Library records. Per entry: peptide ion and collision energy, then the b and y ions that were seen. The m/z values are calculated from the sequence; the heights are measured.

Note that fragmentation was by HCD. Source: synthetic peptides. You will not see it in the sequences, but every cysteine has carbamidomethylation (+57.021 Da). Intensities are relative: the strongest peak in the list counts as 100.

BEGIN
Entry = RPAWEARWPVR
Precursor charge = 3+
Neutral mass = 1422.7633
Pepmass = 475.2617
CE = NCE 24
175.119 | 15% "y1"
254.161 | 2% "b2"
371.240 | 4% "y3"
392.732 | 100% "y6 2+"
434.233 | 5% "b7 2+"
457.254 | 5% "y7 2+"
511.278 | 2% "b4"
527.273 | 1% "b8 2+"
557.319 | 4% "y4"
585.812 | 5% "y9 2+"
625.333 | 24% "b10 2+"
634.338 | 25% "y10 2+"
640.320 | 38% "b5"
END

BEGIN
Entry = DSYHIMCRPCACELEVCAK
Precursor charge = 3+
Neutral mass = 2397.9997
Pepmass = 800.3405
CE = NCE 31
147.113 | 31% "y1"
203.066 | 6% "b2"
218.150 | 32% "y2"
378.181 | 51% "y3"
477.249 | 26% "y4"
503.188 | 73% "b4"
532.226 | 5% "b8 2+"
606.292 | 9% "y5"
616.273 | 31% "b5"
660.768 | 2% "b10 2+"
668.788 | 4% "y11 2+"
696.286 | 3% "b11 2+"
719.376 | 7% "y6"
746.839 | 6% "y12 2+"
747.313 | 11% "b6"
776.302 | 13% "b12 2+"
826.854 | 23% "y13 2+"
840.823 | 43% "b13 2+"
848.418 | 5% "y7"
892.374 | 100% "y14 2+"
897.365 | 23% "b14 2+"
907.344 | 3% "b7"
948.917 | 92% "y15 2+"
961.886 | 53% "b15 2+"
1008.449 | 5% "y8"
1011.420 | 11% "b16 2+"
1017.446 | 33% "y16 2+"
1063.445 | 4% "b8"
1079.486 | 4% "y9"
1091.436 | 5% "b17 2+"
1098.978 | 2% "y17 2+"
1336.569 | 7% "y11"
1652.701 | 2% "y13"
END

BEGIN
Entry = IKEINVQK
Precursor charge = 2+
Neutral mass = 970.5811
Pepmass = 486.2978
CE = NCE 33
147.113 | 22% "y1"
242.186 | 13% "b2"
275.171 | 18% "y2"
371.229 | 12% "b3"
374.240 | 15% "y3"
429.756 | 55% "y7 2+"
484.313 | 1% "b4"
488.283 | 20% "y4"
598.356 | 3% "b5"
601.367 | 31% "y5"
697.424 | 4% "b6"
730.409 | 100% "y6"
825.483 | 2% "b7"
858.504 | 28% "y7"
END

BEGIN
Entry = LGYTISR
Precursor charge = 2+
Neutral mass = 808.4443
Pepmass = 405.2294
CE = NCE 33
171.113 | 11% "b2"
175.119 | 22% "y1"
262.151 | 10% "y2"
320.177 | 2% "y5 2+"
334.176 | 1% "b3"
375.235 | 19% "y3"
435.224 | 1% "b4"
476.283 | 54% "y4"
639.346 | 32% "y5"
696.367 | 100% "y6"
END

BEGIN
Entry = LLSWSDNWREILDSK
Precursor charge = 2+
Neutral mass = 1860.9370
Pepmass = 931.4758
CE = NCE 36
147.113 | 29% "y1"
227.175 | 52% "b2"
234.145 | 100% "y2"
314.207 | 21% "b3"
349.172 | 31% "y3"
462.256 | 19% "y4"
575.340 | 5% "y5"
580.807 | 2% "y9 2+"
644.309 | 1% "b10 2+"
681.836 | 5% "y11 2+"
704.383 | 3% "y6"
774.876 | 6% "y12 2+"
818.392 | 11% "y13 2+"
860.484 | 8% "y7"
874.934 | 5% "y14 2+"
1046.563 | 10% "y8"
1158.569 | 4% "b9"
1160.606 | 28% "y9"
1275.633 | 11% "y10"
1287.612 | 14% "b10"
1362.665 | 30% "y11"
1400.696 | 6% "b11"
1513.780 | 4% "b12"
1548.744 | 7% "y12"
1628.807 | 10% "b13"
1635.776 | 13% "y13"
END

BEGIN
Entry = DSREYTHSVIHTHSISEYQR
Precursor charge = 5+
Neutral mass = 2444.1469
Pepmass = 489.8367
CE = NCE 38
175.119 | 100% "y1"
203.066 | 4% "b2"
233.624 | 6% "y3 2+"
303.178 | 82% "y2"
326.140 | 9% "b5 2+"
359.167 | 5% "b3"
445.194 | 39% "b7 2+"
466.241 | 87% "y3"
476.229 | 7% "b12 3+"
488.210 | 13% "b4"
488.710 | 53% "b8 2+"
521.915 | 4% "b13 3+"
538.244 | 20% "b9 2+"
550.925 | 18% "b14 3+"
594.786 | 16% "b10 2+"
595.283 | 36% "y4"
651.273 | 10% "b5"
663.315 | 14% "b11 2+"
682.315 | 42% "y5"
713.839 | 12% "b12 2+"
752.321 | 35% "b6"
889.380 | 6% "b7"
1075.480 | 6% "b9"
1188.564 | 10% "b10"
END

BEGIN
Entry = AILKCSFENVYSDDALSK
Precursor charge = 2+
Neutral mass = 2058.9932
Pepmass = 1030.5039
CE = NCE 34
147.113 | 24% "y1"
185.128 | 100% "b2"
234.145 | 88% "y2"
298.213 | 22% "b3"
347.229 | 35% "y3"
418.266 | 50% "y4"
533.293 | 31% "y5"
581.800 | 10% "b10 2+"
586.338 | 28% "b5"
648.320 | 18% "y6"
735.352 | 53% "y7"
881.901 | 26% "y15 2+"
898.415 | 66% "y8"
938.443 | 11% "y16 2+"
949.481 | 13% "b8"
997.484 | 20% "y9"
1063.524 | 12% "b9"
1111.527 | 24% "y10"
1162.593 | 24% "b10"
1240.569 | 24% "y11"
1474.670 | 29% "y13"
1634.700 | 41% "y14"
1713.779 | 9% "b15"
END